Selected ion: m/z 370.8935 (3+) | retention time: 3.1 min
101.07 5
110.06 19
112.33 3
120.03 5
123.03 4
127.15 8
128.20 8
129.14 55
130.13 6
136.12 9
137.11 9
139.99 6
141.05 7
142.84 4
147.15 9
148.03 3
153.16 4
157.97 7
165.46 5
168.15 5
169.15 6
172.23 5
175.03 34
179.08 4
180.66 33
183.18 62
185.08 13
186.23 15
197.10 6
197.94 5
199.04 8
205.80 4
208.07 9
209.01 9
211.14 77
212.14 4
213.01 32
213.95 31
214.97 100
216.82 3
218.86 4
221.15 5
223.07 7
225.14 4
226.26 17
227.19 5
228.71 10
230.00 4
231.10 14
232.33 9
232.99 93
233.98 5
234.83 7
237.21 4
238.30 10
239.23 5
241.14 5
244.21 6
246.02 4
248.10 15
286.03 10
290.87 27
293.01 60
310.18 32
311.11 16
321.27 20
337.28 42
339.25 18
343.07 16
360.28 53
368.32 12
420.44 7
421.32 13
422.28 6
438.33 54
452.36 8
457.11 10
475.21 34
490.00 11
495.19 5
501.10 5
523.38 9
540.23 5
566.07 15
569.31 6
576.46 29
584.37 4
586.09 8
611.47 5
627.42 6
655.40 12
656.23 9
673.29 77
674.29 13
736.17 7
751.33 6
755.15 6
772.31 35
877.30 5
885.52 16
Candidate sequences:
1. KPIVPTDGKR, probability 99%
Elemental formula: C49H87N15O14; Matched intensity: 32%; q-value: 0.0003
Explained peaks: 101.07 -> a1, 175.03 -> y1, 180.66 -> y3^2, 208.07 -> b2-H2O, 226.26 -> b2, 238.30 -> y4^2, 321.27 -> b3-H2O, 337.28 -> y6^2, 339.25 -> b3, 360.28 -> y3, 421.32 -> b4-NH3, 438.33 -> b4, 475.21 -> y4, 576.46 -> y5, 673.29 -> y6, 674.29 -> y6 isotope, 751.33 -> b7, 772.31 -> y7, 885.52 -> y8

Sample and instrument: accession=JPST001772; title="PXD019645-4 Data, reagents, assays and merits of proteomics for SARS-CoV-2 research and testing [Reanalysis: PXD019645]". Proteolysis: trypsin. For these measurements the instrument was Orbitrap Fusion Lumos. MS2 resolution: low (0.5 m/z tolerance).